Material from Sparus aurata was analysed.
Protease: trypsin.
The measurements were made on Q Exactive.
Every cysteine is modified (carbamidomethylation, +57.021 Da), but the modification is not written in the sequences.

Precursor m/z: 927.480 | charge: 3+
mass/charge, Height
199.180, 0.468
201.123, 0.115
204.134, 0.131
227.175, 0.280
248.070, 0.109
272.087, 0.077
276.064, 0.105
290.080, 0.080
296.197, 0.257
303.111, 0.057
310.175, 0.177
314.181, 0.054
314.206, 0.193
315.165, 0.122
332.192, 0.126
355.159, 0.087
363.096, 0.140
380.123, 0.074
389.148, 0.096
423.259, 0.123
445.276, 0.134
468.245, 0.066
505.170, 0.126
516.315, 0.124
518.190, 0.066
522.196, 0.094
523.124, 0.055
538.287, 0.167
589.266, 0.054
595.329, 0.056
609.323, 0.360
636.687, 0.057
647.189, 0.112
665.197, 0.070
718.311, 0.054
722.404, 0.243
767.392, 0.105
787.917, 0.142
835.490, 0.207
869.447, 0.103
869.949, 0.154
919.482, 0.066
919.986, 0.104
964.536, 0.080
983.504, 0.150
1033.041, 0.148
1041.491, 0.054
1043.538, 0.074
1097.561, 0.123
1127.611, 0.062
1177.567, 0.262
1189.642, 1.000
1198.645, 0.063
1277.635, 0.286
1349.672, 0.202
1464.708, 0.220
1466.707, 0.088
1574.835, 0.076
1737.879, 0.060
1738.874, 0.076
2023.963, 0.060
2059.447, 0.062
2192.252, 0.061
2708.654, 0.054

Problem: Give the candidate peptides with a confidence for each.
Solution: ILSLCEVEVYGYRAPTGENLALQGK
ID confidence: 0.99

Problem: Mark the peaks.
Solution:
m/z 199.180: a2
m/z 204.134: y2
m/z 227.175: b2
m/z 296.197: b3-H2O
m/z 314.181: y3-H2O
m/z 314.206: b3
m/z 315.165: y3-NH3
m/z 332.192: y3
m/z 389.148: int(CEV)
m/z 445.276: y4
m/z 516.315: y5
m/z 518.190: int(CEVE)
m/z 787.917: y15²⁺
m/z 869.447: y16²⁺
m/z 869.949: y16²⁺ 13C
m/z 983.504: y18²⁺
m/z 1033.041: y19²⁺
m/z 1043.538: b9
m/z 1097.561: y20²⁺
m/z 1127.611: y11
m/z 1177.567: y21²⁺
m/z 1198.645: y12
m/z 1277.635: y23²⁺
m/z 1574.835: y15
m/z 1737.879: y16
m/z 1738.874: y16 13C
Likely interfering peptide: AASCDCPQELIADLYK, charge 2, m/z 927.42; its peaks: y2 310.175, y3 423.259, b5 505.170, y4 538.287, y5 609.323, b6 665.197, y6 722.404, y7 835.490, y8 964.536, y10 1189.642, y11 1349.672, y12 1464.708